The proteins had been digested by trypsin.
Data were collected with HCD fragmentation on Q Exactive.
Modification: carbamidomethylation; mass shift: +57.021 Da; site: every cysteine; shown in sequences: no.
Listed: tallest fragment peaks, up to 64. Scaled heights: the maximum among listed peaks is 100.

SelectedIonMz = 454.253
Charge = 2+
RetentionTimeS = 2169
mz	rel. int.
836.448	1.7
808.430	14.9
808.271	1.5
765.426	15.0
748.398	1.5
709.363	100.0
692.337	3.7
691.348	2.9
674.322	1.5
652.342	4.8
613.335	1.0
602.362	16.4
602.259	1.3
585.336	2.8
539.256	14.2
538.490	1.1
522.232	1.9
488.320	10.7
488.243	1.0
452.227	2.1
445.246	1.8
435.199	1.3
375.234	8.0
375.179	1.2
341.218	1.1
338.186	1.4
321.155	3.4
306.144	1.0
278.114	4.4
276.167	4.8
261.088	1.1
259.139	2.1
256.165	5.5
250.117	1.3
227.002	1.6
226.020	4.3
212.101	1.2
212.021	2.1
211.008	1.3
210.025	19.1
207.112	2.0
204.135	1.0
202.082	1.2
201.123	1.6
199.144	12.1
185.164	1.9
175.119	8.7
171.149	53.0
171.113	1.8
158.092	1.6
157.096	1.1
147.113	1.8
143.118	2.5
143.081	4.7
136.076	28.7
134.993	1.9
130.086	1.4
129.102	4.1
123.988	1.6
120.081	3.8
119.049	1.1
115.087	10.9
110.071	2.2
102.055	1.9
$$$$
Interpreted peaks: y_1 +R = 175.119; y_2 +Y = 338.186; y_3 +N = 452.227; y_4 +S = 539.256; y_5 +L = 652.342; y_6 +G = 709.363; y_7 +V = 808.430; b_2 +VV = 199.144; b_3 +G = 256.165; y_1-NH3 = 158.092; y_2-NH3 = 321.155; y_3-NH3 = 435.199; y_4-NH3 = 522.232; y_6-H2O = 691.348; y_6-NH3 = 692.337; a_2 = 171.149; prec-H2O++ = 445.246; VG-CO internal = 129.102; GL-CO internal = 143.118; VG internal = 157.096; GL internal = 171.113; LS internal = 201.123; SN internal = 202.082; NY-CO internal = 250.117; NY internal = 278.114; Y immonium = 136.076
Hits:
#1 VVGLSNYR - very strong, 99%
Calculated monoisotopic mass: 906.4923 Da
Explained intensity: 67%
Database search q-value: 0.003
Measured neutral mass: 906.491 Da